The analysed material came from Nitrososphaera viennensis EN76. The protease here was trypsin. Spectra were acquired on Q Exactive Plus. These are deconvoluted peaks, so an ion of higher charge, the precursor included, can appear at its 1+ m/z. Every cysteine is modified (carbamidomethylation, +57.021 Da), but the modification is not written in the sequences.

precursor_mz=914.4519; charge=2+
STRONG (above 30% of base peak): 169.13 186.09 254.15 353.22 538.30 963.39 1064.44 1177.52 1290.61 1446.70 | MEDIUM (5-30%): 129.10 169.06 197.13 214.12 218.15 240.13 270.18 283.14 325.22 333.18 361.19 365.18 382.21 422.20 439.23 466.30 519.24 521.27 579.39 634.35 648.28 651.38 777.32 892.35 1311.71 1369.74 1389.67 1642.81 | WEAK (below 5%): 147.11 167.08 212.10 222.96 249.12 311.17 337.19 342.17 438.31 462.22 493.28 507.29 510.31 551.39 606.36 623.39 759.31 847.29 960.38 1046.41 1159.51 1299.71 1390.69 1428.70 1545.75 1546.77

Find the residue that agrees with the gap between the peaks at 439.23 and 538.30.
The interval measures 99.07 and matches valine (V), residue mass 99.07.

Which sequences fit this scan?
1. ANPVGVLITADEEGEDAK (99%)

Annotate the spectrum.
147.11 y1 +K | 218.15 y2 +A | 333.18 y3 +D | 462.22 y4 +E | 519.24 y5 +G | 648.28 y6 +E | 777.32 y7 +E | 892.35 y8 +D | 963.39 y9 +A | 1064.44 y10 +T | 1177.52 y11 +I | 1290.61 y12 +L | 1389.67 y13 +V | 1446.70 y14 +G | 1545.75 y15 +V | 1642.81 y16 +P | 186.09 b2 +AN | 283.14 b3 +P | 382.21 b4 +V | 439.23 b5 +G | 538.30 b6 +V | 651.38 b7 +L | 129.10 y1-H2O | 759.31 y7-H2O | 1159.51 y11-H2O | 169.06 b2-NH3 | 365.18 b4-NH3 | 422.20 b5-NH3 | 521.27 b6-NH3 | 634.35 b7-NH3 | 623.39 a7 | 169.13 internal-PV-CO | 197.13 internal-PV | 212.10 internal-NP | 254.15 internal-PVG | 311.17 internal-NPV | 353.22 internal-PVGV | 466.30 internal-PVGVL | 579.39 internal-PVGVLI

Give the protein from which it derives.
Inorganic pyrophosphatase (ppa, A0A060HJW0), residues 88 to 105.

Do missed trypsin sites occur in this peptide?
None.